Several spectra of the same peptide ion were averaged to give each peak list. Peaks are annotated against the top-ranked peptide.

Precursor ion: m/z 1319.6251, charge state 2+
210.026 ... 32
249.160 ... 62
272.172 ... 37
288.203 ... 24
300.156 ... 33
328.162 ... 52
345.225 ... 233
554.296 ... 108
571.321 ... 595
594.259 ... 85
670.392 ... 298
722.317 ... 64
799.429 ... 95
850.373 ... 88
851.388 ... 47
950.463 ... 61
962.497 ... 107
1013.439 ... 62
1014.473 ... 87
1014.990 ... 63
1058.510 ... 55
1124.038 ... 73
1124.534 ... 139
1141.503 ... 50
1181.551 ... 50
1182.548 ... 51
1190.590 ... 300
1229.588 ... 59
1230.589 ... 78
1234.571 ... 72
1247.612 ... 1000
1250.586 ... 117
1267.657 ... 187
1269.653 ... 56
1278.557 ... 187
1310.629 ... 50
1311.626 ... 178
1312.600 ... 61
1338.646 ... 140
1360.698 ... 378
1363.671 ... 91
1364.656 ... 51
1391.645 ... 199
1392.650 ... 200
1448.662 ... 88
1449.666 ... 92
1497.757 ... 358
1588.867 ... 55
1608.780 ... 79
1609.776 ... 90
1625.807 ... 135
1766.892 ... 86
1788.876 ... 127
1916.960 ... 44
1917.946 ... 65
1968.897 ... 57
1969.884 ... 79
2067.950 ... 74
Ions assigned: 288.203: y2 | 345.225: y3 | 571.321: y5 | 670.392: y6 | 799.429: y7 | 962.497: y8 | 1190.590: y10 | 1247.612: y11 | 1360.698: y12 | 1497.757: y13 | 1625.807: y14 | 1788.876: y15 | 1058.510: y18^2 | 1124.038: y19^2 | 1181.551: y20^2 | 594.259: b5 | 722.317: b6 | 850.373: b7 | 1013.439: b8 | 1141.503: b9 | 1278.557: b10 | 1391.645: b11 | 1448.662: b12 | 2067.950: b17 | 554.296: y5-NH3 | 1229.588: y11-H2O | 1230.589: y11-NH3 | 1608.780: y14-NH3 | 950.463: y16-NH3^2 | 249.160: a2 | 1310.629: precursor-H2O^2 | 300.156: int EGL | 328.162: int AQQ | 851.388: b7 iso1 | 1124.534: y19^2 iso1 | 1392.650: b11 iso1 | 1449.666: b12 iso1 | 1609.776: y14-NH3 iso1
Possible sequences:
1. YLDMAQQYQHLGPMYEVPEGLR - 0.99
Residues whose order the peaks leave open: Y1-L2, P13-M14, P18-E19, L21-R22

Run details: Species: Escherichia coli. Which fragmentation method? HCD.